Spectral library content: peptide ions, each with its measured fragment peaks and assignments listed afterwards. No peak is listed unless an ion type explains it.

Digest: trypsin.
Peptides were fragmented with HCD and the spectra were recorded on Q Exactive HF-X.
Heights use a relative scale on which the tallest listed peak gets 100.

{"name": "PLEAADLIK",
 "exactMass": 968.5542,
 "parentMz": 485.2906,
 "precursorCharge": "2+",
 "peak_mz": [129.104, 130.088, 147.115, 183.152, 211.147, 215.142, 242.189, 243.136, 258.112, 260.200, 300.159, 312.195, 314.175, 340.191, 371.197, 373.285, 387.156, 411.228, 413.247, 488.314, 559.353, 579.285, 597.295, 630.389, 682.385, 710.382, 741.422, 759.434, 872.519],
 "y": [12, 12, 24, 100, 39, 2, 1, 4, 3, 11, 3, 2, 2, 14, 7, 12, 6, 5, 2, 5, 8, 3, 15, 23, 3, 6, 12, 65, 42],
 "annotation": ["y1-H2O", "y1-NH3", "y1", "a2", "b2", "internal LE-CO", "y2-H2O", "internal LE", "internal AAD", "y2", "internal ADL", "a3", "internal LEA", "b3", "internal AADL", "y3", "internal EAAD", "b4", "internal ADLI", "y4", "y5", "b6-H2O", "b6", "y6", "a7", "b7", "y7-H2O", "y7", "y8"]}
Reliability: 0.99

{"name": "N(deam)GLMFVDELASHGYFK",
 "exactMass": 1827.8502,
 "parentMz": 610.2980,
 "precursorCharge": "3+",
 "peak_mz": [104.054, 120.083, 129.104, 147.114, 173.058, 258.148, 286.143, 294.186, 344.150, 358.164, 362.174, 417.186, 514.268, 583.783, 633.318, 651.333, 706.854, 738.367, 772.375, 809.404, 1051.532, 1166.564, 1265.633],
 "y": [47, 77, 20, 34, 28, 84, 100, 23, 19, 21, 16, 15, 31, 37, 83, 25, 79, 39, 53, 79, 19, 80, 25],
 "annotation": ["imm. M", "imm. F", "y1-H2O", "y1", "b2", "a3", "b3", "y2", "internal VDE", "internal DEL", "internal FVD", "b4", "y4", "y10(2+)", "y11(2+)", "y5", "y12(2+)", "y6", "y13(2+)", "y7", "y9", "y10", "y11"]}
Reliability: 0.95